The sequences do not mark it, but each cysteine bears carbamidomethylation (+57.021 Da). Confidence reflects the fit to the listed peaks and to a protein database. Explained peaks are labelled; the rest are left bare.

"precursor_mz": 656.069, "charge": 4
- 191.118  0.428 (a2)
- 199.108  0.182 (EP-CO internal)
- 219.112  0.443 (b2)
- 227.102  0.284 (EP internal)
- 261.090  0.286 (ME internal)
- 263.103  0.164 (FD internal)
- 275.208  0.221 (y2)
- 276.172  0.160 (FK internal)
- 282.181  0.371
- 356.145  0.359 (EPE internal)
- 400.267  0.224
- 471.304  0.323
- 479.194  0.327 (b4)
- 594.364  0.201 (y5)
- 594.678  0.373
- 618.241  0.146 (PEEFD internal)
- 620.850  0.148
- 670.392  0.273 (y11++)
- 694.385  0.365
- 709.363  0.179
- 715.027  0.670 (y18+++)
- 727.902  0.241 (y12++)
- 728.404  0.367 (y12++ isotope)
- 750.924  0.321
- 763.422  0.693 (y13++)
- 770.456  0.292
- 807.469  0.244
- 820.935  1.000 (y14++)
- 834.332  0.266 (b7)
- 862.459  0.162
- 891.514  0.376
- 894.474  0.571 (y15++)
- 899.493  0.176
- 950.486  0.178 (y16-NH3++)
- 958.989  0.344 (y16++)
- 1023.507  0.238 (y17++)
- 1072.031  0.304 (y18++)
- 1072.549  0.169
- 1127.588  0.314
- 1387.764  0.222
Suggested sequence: FAMEPEEFDADTLREFVTAFKK (99%)
Molecular formula: C120H177N27O37S; Calculated monoisotopic mass: 2620.2519 Da; Bond coverage: 11 of 21; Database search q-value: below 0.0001

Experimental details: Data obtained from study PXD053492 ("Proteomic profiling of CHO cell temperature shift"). This one is from Cricetulus griseus. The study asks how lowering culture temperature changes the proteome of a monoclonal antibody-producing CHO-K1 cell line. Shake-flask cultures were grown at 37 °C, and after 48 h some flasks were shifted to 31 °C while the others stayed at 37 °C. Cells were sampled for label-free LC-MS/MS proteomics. Sample details: strain: CHO-K1 (monoclonal antibody producing); material: cells; medium: SFM-II; treatment: 37 °C (no shift). Protein cleavage by trypsin. The mass spectrometer used was Orbitrap Eclipse, with HCD as the fragmentation method.